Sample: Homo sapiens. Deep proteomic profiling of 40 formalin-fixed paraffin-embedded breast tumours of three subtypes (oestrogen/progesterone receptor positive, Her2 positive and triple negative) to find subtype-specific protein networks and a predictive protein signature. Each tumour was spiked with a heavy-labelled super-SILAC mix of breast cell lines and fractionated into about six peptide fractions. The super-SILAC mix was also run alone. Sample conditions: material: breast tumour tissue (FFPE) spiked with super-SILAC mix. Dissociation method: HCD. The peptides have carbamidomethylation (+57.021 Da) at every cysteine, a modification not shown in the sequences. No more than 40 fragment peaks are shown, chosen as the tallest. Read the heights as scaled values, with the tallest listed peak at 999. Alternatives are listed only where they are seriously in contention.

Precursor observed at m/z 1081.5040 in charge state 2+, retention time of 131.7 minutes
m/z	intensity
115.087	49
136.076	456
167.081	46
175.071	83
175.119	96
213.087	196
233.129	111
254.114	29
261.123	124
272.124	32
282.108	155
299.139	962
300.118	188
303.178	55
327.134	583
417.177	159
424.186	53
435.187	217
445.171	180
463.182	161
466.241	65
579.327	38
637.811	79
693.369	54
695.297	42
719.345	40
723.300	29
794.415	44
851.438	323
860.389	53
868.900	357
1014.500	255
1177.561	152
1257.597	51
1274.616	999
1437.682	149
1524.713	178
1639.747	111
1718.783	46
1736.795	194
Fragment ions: 175.119: y1 | 303.178: y2 | 466.241: y3 | 579.327: y4 | 693.369: y5 | 794.415: y6 | 851.438: y7 | 1014.500: y8 | 1177.561: y9 | 1274.616: y10 | 637.811: y10++ | 1437.682: y11 | 719.345: y11++ | 1524.713: y12 | 1639.747: y13 | 1736.795: y14 | 868.900: y14++ | 327.134: b2 | 1257.597: y10-NH3 | 1718.783: y14-H2O | 860.389: y14-NH3++ | 299.139: a2 | 213.087: PN(+0.98) internal | 233.129: YP-CO internal | 261.123: YP internal | 282.108: PN(+0.98)S-H2O internal | 300.118: PN(+0.98)S internal | 424.186: YPY internal | 463.182: PN(+0.98)SY internal | 723.300: PN(+0.98)SYPY internal | 136.076: imm Y
Plausible peptides: {"YYVPN(+0.98)SYPYYGTNLYQR": 0.99}
Backbone bonds with an ion: 15 of 16; Source protein: Kappa-casein (CSN3, P07498); Protein positions: 49-65; Protein's organism: Homo sapiens; Measured neutral mass: 2160.993 Da